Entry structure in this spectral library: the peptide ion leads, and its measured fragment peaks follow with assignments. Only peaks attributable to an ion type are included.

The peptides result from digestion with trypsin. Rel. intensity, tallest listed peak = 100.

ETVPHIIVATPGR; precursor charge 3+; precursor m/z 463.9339
110.071 | 89 "Imm-H"
165.098 | 23 "y3^2+"
175.122 | 82 "y1"
251.138 | 22 "y5^2+"
312.166 | 24 "y3-NH3"
329.193 | 100 "y3"
348.205 | 20 "internal PHI"
483.273 | 21 "y5-H2O"
501.279 | 75 "y5"
546.266 | 43 "b5-H2O"
600.346 | 63 "y6"
659.351 | 65 "b6-H2O"
677.360 | 44 "b6"
713.429 | 62 "y7"
772.435 | 81 "b7-H2O"
826.517 | 46 "y8"
871.500 | 38 "b8-H2O"
Certainty: high, 99%

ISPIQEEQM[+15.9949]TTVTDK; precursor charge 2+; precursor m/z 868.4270
201.124 | 22 "b2"
244.129 | 80 "y2-H2O"
262.140 | 38 "y2"
280.165 | 39 "b3-H2O"
298.173 | 20 "b3"
363.188 | 91 "y3"
426.236 | 15 "internal SPIQ"
462.260 | 28 "y4"
468.247 | 24 "internal PIQE"
563.308 | 27 "y5"
597.290 | 19 "internal PIQEE"
664.353 | 37 "y6"
725.348 | 17 "internal PIQEEQ"
747.386 | 18 "y7-CH4SO"
875.444 | 19 "y8-CH4SO"
939.447 | 41 "y8"
1004.495 | 36 "y9-CH4SO"
1050.482 | 16 "y9-H2O"
1068.488 | 59 "y9"
1133.535 | 58 "y10-CH4SO"
1197.537 | 100 "y10"
1261.587 | 55 "y11-CH4SO"
1307.575 | 51 "y11-H2O"
1308.571 | 53 "y11-NH3"
1471.732 | 60 "y13-CH4SO"
1518.705 | 51 "y13-NH3"
1605.745 | 19 "y14-NH3"
Certainty: high, 99%

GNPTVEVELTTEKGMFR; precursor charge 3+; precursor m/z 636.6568
120.081 | 55 "Imm-F"
427.219 | 25 "internal PTVE"
510.250 | 41 "y4"
606.306 | 30 "y10^2+"
767.390 | 26 "y6"
868.438 | 56 "y7"
969.483 | 76 "y8"
1082.564 | 77 "y9"
1211.610 | 62 "y10"
1310.670 | 75 "y11"
1421.706 | 34 "y12-H2O"
1439.722 | 100 "y12"
1538.791 | 82 "y13"
1639.837 | 73 "y14"
1736.887 | 58 "y15"
Certainty: high, 99%

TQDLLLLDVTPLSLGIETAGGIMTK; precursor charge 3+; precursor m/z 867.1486
104.053 | 100 "Imm-M"
147.113 | 47 "y1"
379.202 | 39 "y3"
458.225 | 36 "b4"
549.308 | 19 "y5"
571.310 | 40 "b5"
606.329 | 55 "y6"
666.380 | 24 "b6-H2O"
677.366 | 38 "y7"
684.394 | 44 "b6"
778.416 | 61 "y8"
797.471 | 20 "b7"
907.457 | 68 "y9"
912.504 | 25 "b8"
1077.562 | 85 "y11"
1277.679 | 26 "y13"
1487.814 | 20 "y15"
Certainty: high, 99%